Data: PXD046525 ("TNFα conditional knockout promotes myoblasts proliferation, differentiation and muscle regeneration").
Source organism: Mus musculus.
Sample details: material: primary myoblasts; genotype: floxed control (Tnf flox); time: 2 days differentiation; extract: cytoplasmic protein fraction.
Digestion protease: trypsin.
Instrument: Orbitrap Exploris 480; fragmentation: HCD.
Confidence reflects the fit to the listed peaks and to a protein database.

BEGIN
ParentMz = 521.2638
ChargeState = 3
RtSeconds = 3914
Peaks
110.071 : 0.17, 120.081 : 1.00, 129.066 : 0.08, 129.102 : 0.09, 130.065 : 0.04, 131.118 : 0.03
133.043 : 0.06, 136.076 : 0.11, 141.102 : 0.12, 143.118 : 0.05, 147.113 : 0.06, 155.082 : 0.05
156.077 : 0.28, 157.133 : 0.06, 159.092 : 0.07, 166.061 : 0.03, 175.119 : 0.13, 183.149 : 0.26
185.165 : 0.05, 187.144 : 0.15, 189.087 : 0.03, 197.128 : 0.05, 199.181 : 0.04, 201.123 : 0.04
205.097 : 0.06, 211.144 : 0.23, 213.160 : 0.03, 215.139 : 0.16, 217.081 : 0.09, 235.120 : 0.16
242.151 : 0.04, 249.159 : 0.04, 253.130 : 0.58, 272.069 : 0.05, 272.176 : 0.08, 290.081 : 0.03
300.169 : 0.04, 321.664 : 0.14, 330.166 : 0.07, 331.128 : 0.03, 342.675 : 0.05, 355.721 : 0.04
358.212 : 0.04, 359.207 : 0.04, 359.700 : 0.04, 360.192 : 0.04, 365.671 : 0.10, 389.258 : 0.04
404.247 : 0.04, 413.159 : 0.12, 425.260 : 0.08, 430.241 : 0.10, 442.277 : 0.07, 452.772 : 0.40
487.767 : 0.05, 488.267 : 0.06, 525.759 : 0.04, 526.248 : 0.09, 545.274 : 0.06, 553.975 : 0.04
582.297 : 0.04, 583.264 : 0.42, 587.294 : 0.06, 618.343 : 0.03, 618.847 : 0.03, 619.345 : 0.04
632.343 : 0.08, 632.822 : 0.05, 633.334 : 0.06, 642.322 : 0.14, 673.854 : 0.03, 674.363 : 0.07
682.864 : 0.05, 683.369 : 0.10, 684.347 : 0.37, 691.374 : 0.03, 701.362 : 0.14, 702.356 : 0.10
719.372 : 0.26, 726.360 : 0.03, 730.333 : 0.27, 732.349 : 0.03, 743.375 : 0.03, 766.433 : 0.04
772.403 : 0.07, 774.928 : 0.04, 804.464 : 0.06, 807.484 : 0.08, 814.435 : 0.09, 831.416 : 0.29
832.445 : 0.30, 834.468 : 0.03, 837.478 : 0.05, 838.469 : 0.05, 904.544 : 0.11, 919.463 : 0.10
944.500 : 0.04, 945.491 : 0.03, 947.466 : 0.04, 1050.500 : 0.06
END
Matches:
1) KFIQDSIFGLC(cam)PH (strong, 90%)
Modifications: carbamidomethylation on C11; Formula: C72H108N18O19S; Calculated mass: 1560.7759 Da; Mass error: -4.0 ppm; Backbone bonds with an ion: 9 of 12; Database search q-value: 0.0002; Observed mass: 1560.770 Da; Termini: one end was not made by the enzyme
Peaks accounted for: 120.081 [imm(F)] | 253.130 [y2+] | 583.264 [y5+] | 832.445 [b7+] | 156.077 [y1+] | 730.333 [y6+] | 719.372 [b6+] | 110.071 [imm(H)] | 235.120 [y2-H2O+] | 701.362 [b6-H2O+] | 413.159 [y3+] | 365.671 [y6++] | 702.356 [b6-NH3+] | 526.248 [y4+] | 814.435 [b7-H2O+] | 632.343 [b5+] | 804.464 [a7+] | 133.043 [imm(C(cam))] | 389.258 [b3+] | 360.192 [b6++] | 691.374 [a6+]